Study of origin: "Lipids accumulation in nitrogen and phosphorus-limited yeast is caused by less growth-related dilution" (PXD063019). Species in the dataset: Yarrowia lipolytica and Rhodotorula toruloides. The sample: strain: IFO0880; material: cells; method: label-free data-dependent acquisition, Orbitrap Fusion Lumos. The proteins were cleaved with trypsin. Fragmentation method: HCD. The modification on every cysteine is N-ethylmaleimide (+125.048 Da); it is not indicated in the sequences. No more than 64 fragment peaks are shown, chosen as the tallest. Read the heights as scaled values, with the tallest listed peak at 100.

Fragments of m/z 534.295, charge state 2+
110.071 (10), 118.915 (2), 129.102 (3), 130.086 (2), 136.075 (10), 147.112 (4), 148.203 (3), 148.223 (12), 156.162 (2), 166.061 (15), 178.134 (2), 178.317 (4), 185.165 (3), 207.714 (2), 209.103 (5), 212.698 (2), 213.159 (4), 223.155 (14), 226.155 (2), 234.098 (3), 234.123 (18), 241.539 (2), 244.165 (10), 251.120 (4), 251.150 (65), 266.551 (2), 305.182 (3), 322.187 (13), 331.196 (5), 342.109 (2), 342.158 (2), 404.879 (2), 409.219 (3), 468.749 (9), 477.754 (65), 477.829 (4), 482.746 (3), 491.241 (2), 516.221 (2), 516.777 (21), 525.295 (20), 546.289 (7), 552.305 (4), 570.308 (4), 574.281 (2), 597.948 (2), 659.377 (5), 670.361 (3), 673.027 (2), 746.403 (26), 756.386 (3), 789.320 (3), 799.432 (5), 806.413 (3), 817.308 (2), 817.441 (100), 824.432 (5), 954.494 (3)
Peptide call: LHASLSQSPK (very high)
Theoretical neutral mass: 1066.5771 Da; Bonds covered: 8 of 9; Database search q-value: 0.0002; Order not fixed by the main ion series: S6-Q7
Ion assignments:
- 110.07: imm(H)
- 129.10: y1-H2O
- 130.09: y1-NH3
- 147.11: y1
- 209.10: HA internal
- 223.16: a2
- 226.16: y2-H2O
- 244.17: y2
- 251.15: b2
- 322.19: b3
- 331.20: y3
- 409.22: b4
- 468.75: y9-H2O++
- 477.75: y9++
- 525.30: parent-H2O++
- 546.29: y5
- 659.38: y6
- 746.40: y7
- 799.43: y8-H2O
- 806.41: b8-H2O
- 817.44: y8
- 824.43: b8
- 954.49: y9